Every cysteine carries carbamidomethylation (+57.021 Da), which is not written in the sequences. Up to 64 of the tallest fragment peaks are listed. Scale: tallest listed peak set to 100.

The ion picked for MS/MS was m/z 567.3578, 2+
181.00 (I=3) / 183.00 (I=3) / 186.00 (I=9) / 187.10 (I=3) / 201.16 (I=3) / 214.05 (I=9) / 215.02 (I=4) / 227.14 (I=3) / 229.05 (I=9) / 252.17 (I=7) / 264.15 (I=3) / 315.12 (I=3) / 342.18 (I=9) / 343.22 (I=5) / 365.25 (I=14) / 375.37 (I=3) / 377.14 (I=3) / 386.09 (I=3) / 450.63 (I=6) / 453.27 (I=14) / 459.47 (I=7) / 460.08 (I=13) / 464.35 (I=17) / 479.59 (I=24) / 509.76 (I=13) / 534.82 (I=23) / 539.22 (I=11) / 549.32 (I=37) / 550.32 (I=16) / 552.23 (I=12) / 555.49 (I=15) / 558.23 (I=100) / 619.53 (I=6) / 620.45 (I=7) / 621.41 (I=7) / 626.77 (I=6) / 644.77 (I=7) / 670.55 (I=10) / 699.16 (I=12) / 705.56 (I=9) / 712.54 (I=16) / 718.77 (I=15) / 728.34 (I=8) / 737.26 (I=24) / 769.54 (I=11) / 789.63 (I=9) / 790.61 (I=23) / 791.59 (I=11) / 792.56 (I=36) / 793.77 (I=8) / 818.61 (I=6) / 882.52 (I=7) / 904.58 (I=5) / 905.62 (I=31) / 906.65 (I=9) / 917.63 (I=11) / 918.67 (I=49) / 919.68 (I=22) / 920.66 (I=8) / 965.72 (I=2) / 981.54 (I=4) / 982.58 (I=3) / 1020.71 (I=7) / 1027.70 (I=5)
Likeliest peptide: IDISQLVITK(+4.03) (prob. 99%)
PTMs: a SILAC label on K10; Calculated monoisotopic mass: 1132.7005 Da; Explained intensity: 38%; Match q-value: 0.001; Protein: DNA polymerase delta catalytic subunit (POLD1, P28340); Residues: 876-885; Organism: Homo sapiens; Measured neutral mass: 1132.701 Da; Order not shown by the fragments: Q5-L6, T9-K10
Identified fragments: a2 at 201.16; b2 at 229.05; y2 at 252.17; b3 at 342.18; y3 at 365.25; y8^2 at 453.27; y4 at 464.35; b5-H2O at 539.22; precursor-H2O^2 at 558.23; b6 at 670.55; y6 at 705.56; b7 at 769.54; y7 at 792.56; b8 at 882.52; y8 at 905.62; y8 isotope at 906.65; b9-H2O at 965.72; y9 at 1020.71

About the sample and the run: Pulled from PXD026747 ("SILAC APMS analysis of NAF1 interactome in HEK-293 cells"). Species sampled: Homo sapiens. Recorded for this sample: strain: Flp-In T-REx 293; material: cells; time: 3 h induction. Digested with trypsin. Note that the instrument was LTQ Orbitrap Elite. Fragment masses are of low resolution, good to about 0.5 m/z.